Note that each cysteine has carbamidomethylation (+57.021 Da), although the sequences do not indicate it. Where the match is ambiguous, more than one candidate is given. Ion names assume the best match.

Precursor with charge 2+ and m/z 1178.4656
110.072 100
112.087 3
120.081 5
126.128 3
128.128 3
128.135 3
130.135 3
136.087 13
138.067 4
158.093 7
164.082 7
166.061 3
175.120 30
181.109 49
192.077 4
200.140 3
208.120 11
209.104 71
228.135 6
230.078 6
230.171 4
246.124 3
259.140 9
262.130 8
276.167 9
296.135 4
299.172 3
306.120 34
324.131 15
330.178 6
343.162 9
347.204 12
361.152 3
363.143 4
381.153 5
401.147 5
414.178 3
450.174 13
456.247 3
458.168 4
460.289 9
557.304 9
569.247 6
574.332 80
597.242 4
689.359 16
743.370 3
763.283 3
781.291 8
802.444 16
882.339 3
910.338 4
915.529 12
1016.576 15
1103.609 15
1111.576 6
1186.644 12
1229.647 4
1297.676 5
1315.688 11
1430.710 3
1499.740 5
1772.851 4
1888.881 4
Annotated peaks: y1 (175.120), y2 (276.167), y3 (347.204), y4 (460.289), y5 (574.332), y6 (689.359), y7 (802.444), y8 (915.529), y9 (1016.576), y10 (1103.609), b2 (209.104), b3 (324.131), b4 (381.153), y1-NH3 (158.093), y2-NH3 (259.140), y3-NH3 (330.178), y5-NH3 (557.304), y11-CH4SO (1186.644), y12-CH4SO (1315.688), y13-CH4SO (1430.710), b3-H2O (306.120), b4-H2O (363.143), b5-H3PO4 (450.174), b6-H3PO4 (597.242), a2 (181.109), a3 (296.135), NL-CO internal (200.140), NL internal (228.135), DN internal (230.078), NLA internal (299.172), LDN internal (343.162), ILDN internal (456.247), imm. H (110.072), imm. R-NH3 (112.087), imm. F (120.081)
Best candidate: HADGS(ph)FS(ph)DEM(ox)STILDNLATR, probability 95%
Molecular formula: C90H144N26O42P2S | Calculated mass: 2354.9127 Da | Error: +1.7 ppm | Intensity explained: 81% | Bonds covered: 13 of 19 | Taxon: Mus musculus

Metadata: The analysed material came from Mus musculus. Recorded for this sample: strain: C57BL/6J; material: pancreatic islets.